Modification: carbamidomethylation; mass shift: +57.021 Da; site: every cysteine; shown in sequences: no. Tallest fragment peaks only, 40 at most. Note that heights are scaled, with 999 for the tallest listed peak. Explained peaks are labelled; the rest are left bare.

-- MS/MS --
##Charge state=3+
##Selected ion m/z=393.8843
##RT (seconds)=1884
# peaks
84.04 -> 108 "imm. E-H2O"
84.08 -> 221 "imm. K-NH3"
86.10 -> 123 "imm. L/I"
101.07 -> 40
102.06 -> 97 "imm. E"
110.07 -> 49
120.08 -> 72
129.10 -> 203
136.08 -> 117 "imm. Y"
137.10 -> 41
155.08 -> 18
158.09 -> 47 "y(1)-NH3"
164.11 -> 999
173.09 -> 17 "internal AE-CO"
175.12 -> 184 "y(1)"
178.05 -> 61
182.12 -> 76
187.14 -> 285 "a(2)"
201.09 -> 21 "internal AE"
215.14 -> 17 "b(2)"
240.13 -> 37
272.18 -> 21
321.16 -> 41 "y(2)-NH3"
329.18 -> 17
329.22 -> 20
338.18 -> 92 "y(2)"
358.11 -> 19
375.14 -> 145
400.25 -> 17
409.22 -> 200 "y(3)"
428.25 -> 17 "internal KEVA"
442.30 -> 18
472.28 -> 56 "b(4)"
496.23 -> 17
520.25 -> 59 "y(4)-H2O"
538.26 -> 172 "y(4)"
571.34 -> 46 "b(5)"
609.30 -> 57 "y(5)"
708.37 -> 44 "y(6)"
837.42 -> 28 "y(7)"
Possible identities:
#1 TIKEVAEAYR, confident, 99%
Elemental formula: C52H86N14O17
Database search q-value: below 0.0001
Neutral mass: 1178.631 Da
Order not shown by the fragments: T1-I2

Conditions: The proteins had been digested by trypsin. The experiment used Q Exactive as its mass spectrometer.